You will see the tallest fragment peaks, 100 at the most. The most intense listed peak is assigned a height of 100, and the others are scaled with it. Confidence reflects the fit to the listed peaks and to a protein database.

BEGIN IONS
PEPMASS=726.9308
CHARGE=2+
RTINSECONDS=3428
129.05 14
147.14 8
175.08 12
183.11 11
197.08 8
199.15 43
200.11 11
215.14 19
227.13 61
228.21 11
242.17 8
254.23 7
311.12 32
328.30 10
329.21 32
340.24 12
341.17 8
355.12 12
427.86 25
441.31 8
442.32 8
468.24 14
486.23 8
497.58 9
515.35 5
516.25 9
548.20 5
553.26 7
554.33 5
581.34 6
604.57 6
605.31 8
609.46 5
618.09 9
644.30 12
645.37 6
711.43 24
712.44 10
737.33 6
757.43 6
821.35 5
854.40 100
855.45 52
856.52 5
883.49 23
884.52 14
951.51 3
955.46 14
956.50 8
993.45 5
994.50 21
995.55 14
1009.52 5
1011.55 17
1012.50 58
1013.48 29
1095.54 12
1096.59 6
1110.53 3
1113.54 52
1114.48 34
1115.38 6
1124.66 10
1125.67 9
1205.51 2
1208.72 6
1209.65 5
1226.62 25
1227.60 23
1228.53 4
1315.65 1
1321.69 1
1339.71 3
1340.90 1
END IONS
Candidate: ILLTGTPIQNNLR [0.99]
Modifications: none; Calculated monoisotopic mass: 1451.8460 Da; Precursor error: +0.7 ppm; Intensity explained: 60%; Cleavages seen: 10 of 12; Protein: DNA excision repair protein ERCC-6-like (ercc6l.L, A0A1L8F6K3); Residues: 264-276; Species: Xenopus laevis; Precursor neutral mass: 1451.847 Da
Assignments: 175.08 is y1 | 516.25 is y4 | 644.30 is y5 | 757.43 is y6 | 854.40 is y7 | 427.86 is y7(2+) | 955.46 is y8 | 1012.50 is y9 | 1113.54 is y10 | 1226.62 is y11 | 1339.71 is y12 | 227.13 is b2 | 340.24 is b3 | 441.31 is b4 | 994.50 is y9-18 | 1095.54 is y10-18 | 548.20 is y10-18(2+) | 1208.72 is y11-18 | 1321.69 is y12-18 | 581.34 is b6-18 | 199.15 is a2 | 645.37 is y5+i | 855.45 is y7+i | 956.50 is y8+i | 995.55 is y9-18+i | 1013.48 is y9+i | 1114.48 is y10+i | 1227.60 is y11+i | 1340.90 is y12+i

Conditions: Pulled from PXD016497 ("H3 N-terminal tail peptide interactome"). Taxonomy: Xenopus laevis. Recorded for this sample: material: egg extract; extract: biotinylated H3.3 N-terminal tail peptide pull-down, streptavidin beads. Proteins were subjected to digestion with trypsin. How were the spectra acquired? On Orbitrap Fusion, using HCD. Fragment m/z values are accurate only to about 0.5.